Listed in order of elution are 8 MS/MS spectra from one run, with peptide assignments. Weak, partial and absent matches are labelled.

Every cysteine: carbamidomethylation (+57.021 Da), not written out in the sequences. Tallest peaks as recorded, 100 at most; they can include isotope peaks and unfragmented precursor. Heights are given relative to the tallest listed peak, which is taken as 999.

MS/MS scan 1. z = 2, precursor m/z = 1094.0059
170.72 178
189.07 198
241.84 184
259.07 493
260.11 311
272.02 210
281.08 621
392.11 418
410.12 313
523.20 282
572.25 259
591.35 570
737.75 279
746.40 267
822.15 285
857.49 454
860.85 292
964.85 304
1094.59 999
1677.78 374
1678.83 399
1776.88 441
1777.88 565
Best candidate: KGLATLCIGGGMGCSTIVEM[Oxidation]D with an M+1 precursor
Certainty: low, 60%
Competing matches: -
Peak labels: 281.08 y2 | 1777.88 b18 13C | 857.49 b8 | 1776.88 b18 | 392.11 y3-H2O | 410.12 y3

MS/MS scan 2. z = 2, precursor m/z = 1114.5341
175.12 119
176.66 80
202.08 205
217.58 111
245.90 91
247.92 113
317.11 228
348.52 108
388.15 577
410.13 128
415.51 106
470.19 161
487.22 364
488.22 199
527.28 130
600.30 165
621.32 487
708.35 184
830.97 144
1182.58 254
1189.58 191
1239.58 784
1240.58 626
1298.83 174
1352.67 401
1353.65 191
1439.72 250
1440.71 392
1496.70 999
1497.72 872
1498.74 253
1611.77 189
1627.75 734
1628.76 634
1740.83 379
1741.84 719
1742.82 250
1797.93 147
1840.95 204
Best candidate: NSDAVLMGSIGGNTTTSPWYR with an M+1 precursor
Certainty: high, 99%
Competing matches: -
Modified residues: none; Order not fixed by the main ion series: N1-S2, G8-S9, G11-T16, P18-Y20
Peak labels: 1496.70 y14 | 1239.58 y11 | 1627.75 y15 | 1741.84 y16 13C | 1628.76 y15 13C | 1240.58 y11 13C | 388.15 b4 | 621.32 y4 | 1352.67 y12 | 1740.83 y16 | 487.22 b5 | 317.11 b3 | 202.08 b2 | 488.22 b5 13C | 708.35 y5 | 600.30 b6 | 470.19 b5-NH3 | 175.12 y1

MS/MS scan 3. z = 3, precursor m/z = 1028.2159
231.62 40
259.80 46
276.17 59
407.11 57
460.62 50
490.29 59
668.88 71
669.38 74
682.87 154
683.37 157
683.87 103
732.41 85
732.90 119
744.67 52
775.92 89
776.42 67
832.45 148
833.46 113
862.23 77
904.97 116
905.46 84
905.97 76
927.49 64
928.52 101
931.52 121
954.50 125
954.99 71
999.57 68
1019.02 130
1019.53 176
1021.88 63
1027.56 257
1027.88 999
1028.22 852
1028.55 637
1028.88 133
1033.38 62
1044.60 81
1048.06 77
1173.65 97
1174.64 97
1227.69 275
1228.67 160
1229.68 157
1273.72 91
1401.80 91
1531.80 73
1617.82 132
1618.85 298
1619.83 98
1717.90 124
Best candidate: GTVATGRVESGVLHVSEEVEIVGIKEETR with an M+2 precursor
Certainty: fairly high, 90%
Competing matches: -
Modified residues: none; Order not fixed by the main ion series: G1-L13, G23-E27, T28-R29
Peak labels: 1227.69 b13 | 1019.53 b20++ 13C | 683.37 b14++ 13C | 682.87 b14++ | 832.45 y7 | 1617.82 y14 | 1019.02 b20++ | 954.50 b19++ | 931.52 y8 | 732.90 b15++ 13C | 904.97 b18++ | 833.46 y7 13C | 683.87 b14++ 13C2 | 1173.65 y10 | 775.92 b16++ | 732.41 b15++ | 905.46 b18++ 13C | 1044.60 y9 | 905.97 b18++ 13C2 | 776.42 b16++ 13C | 927.49 y16++ | 1021.88 precursor-NH3+++ | 276.17 y2

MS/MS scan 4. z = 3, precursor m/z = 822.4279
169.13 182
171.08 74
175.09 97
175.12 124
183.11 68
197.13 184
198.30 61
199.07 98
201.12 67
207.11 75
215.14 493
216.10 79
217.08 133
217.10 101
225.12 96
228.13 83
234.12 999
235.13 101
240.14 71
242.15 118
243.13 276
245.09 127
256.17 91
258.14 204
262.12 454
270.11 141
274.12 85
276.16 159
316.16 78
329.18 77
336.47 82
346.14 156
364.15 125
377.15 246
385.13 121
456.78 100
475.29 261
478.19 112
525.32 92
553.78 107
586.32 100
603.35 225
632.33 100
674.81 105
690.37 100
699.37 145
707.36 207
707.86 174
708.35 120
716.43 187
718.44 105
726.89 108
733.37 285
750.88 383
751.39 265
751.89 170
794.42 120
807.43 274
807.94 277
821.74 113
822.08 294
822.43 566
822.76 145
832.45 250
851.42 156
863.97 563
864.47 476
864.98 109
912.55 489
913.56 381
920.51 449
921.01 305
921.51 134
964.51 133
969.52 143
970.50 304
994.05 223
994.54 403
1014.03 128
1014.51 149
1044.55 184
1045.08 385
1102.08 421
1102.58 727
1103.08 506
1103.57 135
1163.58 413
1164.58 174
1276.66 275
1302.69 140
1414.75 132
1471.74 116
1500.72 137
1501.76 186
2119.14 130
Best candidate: NFDTFLLISHLGHHVTENIEK with an M+1 precursor
Certainty: high, 99%
Competing matches: -
Modified residues: none; Order not fixed by the main ion series: N1-F2, E17-I19, E20-K21
Peak labels: 234.12 a2 | 1102.58 y19++ 13C | 863.97 y15++ | 1103.08 y19++ 13C2 | 215.14 internal IE-CO | 864.47 y15++ 13C | 262.12 b2 | 920.51 y16++ | 1102.08 y19++ | 1163.58 y10 | 994.54 y17++ 13C | 750.88 y13++ | 921.01 y16++ 13C | 733.37 y6 | 807.94 y14++ 13C | 243.13 internal IE | 1276.66 y11 | 807.43 y14++ | 751.39 y13++ 13C | 832.45 y7 | 377.15 b3 | 994.05 y17++ | 707.36 y12++ | 258.14 y2-H2O | 1044.55 y18++ | 1164.58 y10 13C | 707.86 y12++ 13C | 751.89 y13++ 13C2 | 276.16 y2 | 851.42 b7 | 346.14 internal FDT-H2O | 1103.57 y19++ 13C3 | 921.51 y16++ 13C2 | 964.51 b8 | 217.08 internal DT | 245.09 b2-NH3 | 364.15 internal FDT | 478.19 b4 | 553.78 y9++ | 235.13 a2 13C | 632.33 y5 | 199.07 internal DT-H2O | 225.12 internal IE-H2O | 228.13 internal NI | 183.11 internal IS-H2O | 201.12 internal IS

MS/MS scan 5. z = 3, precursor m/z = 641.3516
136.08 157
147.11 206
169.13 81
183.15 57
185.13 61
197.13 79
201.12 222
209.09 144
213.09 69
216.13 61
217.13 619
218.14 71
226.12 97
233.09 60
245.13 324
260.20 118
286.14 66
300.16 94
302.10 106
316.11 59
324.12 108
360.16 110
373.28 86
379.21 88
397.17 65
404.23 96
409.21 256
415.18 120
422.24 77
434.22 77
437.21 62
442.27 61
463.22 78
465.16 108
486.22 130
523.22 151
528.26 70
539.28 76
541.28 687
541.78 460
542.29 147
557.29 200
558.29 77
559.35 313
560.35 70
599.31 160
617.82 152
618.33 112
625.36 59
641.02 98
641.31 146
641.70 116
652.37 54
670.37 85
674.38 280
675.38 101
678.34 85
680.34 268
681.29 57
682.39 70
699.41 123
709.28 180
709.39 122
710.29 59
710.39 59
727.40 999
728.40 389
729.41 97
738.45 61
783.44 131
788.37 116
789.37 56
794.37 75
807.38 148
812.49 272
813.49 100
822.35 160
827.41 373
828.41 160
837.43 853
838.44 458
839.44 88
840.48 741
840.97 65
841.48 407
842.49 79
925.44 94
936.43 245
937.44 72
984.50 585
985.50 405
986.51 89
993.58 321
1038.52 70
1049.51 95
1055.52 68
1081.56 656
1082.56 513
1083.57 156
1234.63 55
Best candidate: KLAEDLGIPFYDGELLK with an M+1 precursor
Certainty: high, 99%
Competing matches: -
Modified residues: none; Order not fixed by the main ion series: K1-E4, G13-E14
Peak labels: 727.40 b7 | 837.43 y7 | 840.48 b8 | 541.28 y9++ | 1081.56 y9 | 217.13 internal PF-CO | 984.50 y8 | 1082.56 y9 13C | 541.78 y9++ 13C | 838.44 y7 13C | 841.48 b8 13C | 985.50 y8 13C | 728.40 b7 13C | 245.13 internal PF | 559.35 y5 | 674.38 y6 | 812.49 a8 | 147.11 y1 | 557.29 b5 | 709.28 internal PFYDGE | 136.08 imm. Y | 1083.57 y9 13C2 | 617.82 y11-NH3++ | 523.22 internal PFYD | 542.29 y9++ 13C2 | 699.41 a7 | 709.39 b7-H2O | 415.18 internal EDLG | 260.20 y2 | 618.33 y11-NH3++ 13C | 465.16 internal YDGE | 302.10 internal DGE | 675.38 y6 13C | 813.49 a8 13C | 641.02 precursor+++ | 729.41 b7 13C2 | 300.16 internal GEL | 986.51 y8 13C2 | 839.44 y7 13C2 | 373.28 y3 | 670.37 b6 | 842.49 b8 13C2 | 558.29 b5 13C | 539.28 b5-H2O | 218.14 internal PF-CO 13C | 560.35 y5 13C | 286.14 internal DLG | 442.27 b4 | 185.13 internal LA | 316.11 internal AED | 710.29 internal PFYDGE 13C | 710.39 b7-H2O 13C | 1234.63 y11-NH3 | 652.37 b6-H2O

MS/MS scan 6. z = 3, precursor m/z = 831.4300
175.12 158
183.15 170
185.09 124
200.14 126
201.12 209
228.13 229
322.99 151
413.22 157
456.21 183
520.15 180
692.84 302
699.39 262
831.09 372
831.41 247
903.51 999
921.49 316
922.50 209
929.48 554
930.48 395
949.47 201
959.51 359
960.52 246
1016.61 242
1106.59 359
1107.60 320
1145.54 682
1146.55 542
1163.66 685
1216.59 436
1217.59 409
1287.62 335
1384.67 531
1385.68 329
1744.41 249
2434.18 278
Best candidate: VGFKEIEVGFPAASETEYTFLR with an M+2 precursor
Certainty: fairly high, 90%
Competing matches: -
Modified residues: none; Order not fixed by the main ion series: V1-G9, S14-E15, T16-E17, Y18-L21
Peak labels: 1145.54 y9 | 929.48 y7 | 1146.55 y9 13C | 1384.67 y12 | 1216.59 y10 | 1217.59 y10 13C | 930.48 y7 13C | 959.51 b9 | 1106.59 b10 | 1287.62 y11 | 1385.68 y12 13C | 1107.60 b10 13C | 692.84 y12++ | 699.39 y5 | 960.52 b9 13C | 456.21 internal PAASE | 175.12 y1

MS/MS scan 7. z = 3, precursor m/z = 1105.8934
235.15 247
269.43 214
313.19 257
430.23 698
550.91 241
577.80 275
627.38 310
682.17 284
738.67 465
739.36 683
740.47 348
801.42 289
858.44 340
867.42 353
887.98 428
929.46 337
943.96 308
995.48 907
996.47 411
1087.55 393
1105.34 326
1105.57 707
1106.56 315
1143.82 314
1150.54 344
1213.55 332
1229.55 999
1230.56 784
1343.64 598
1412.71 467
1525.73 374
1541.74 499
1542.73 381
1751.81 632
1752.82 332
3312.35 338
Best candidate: KKDLAAIAMSYGYVYVAQISM[Oxidation]GADYNQTVK with an M+1 precursor
Certainty: low, 55%
Competing matches: -
Peak labels: 1229.55 y11 | 995.48 y9 | 1541.74 y14 | 1412.71 b13 | 1542.73 y14 13C | 867.42 y7 | 740.47 b7 | 627.38 b6 | 313.19 internal AQI

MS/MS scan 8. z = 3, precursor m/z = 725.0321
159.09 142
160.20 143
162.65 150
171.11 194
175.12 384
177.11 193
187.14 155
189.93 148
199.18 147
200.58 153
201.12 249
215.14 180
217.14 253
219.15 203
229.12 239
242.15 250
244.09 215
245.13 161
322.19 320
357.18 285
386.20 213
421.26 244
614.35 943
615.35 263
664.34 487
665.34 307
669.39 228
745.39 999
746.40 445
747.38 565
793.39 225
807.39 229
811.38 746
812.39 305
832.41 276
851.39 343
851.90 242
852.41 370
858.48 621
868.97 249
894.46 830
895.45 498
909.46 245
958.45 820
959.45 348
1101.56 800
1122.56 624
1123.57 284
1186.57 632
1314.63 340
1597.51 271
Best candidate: KESVAVMLQDLFM[Oxidation]NEVFR with an M+1 precursor
Certainty: high, 99%
Competing matches: -
Modified residues: oxidation on M13; Order not fixed by the main ion series: K1-V6, N14-E15
Peak labels: 745.39 b7 | 614.35 b6 | 958.45 y7 | 1101.56 b10 | 811.38 y6 | 1186.57 y9 | 1122.56 y9-CH4SO | 858.48 b8 | 747.38 y6-CH4SO | 664.34 y5 | 746.40 b7 13C | 175.12 y1 | 959.45 y7 13C | 1314.63 y10 | 322.19 y2 | 665.34 y5 13C | 812.39 y6 13C | 357.18 internal LQD | 1123.57 y9-CH4SO 13C | 615.35 b6 13C | 217.14 internal ML-CO | 242.15 internal LQ | 201.12 internal DL-CO | 421.26 y3 | 229.12 internal DL | 244.09 internal QD | 171.11 internal VA | 245.13 internal ML

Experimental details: The study covers Anaerostipes caccae and Pseudoramibacter alactolyticus. Sample details: material: cells; time: mid-exponential phase. The peptides come from proteins digested with trypsin. MS/MS on Q Exactive, fragmentation by HCD.